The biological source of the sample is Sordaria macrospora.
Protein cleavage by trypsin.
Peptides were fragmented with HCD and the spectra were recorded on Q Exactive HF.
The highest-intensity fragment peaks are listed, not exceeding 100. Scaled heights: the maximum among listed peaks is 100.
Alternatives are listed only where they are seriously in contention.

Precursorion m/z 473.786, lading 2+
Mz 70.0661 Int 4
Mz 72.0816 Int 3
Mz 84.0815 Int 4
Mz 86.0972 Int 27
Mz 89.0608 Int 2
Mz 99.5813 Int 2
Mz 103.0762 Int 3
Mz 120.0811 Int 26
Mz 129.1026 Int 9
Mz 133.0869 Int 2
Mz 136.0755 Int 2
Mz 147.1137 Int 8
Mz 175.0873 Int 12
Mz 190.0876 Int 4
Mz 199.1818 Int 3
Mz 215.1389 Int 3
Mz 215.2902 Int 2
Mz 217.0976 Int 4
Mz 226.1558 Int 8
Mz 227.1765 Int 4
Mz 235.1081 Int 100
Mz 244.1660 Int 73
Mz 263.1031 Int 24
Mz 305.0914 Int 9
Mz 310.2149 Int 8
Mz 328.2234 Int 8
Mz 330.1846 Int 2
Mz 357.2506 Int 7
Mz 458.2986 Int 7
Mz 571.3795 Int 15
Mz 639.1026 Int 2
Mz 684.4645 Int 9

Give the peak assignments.
y1 +K (147.1137), y2 +P (244.1660), y3 +L (357.2506), y4 +T (458.2986), y5 +L (571.3795), y6 +L (684.4645), b2 +DF (263.1031), y1-H2O (129.1026), y2-H2O (226.1558), a2 (235.1081), int. LL-CO (199.1818), int. LT (215.1389), int. LL (227.1765), int. LLT-H2O (310.2149), int. LLT (328.2234), immonium P (70.0661), immonium K-NH3 (84.0815), immonium L/I (86.0972), immonium F (120.0811)

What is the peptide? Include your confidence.
1) DFLLTLPK (0.99)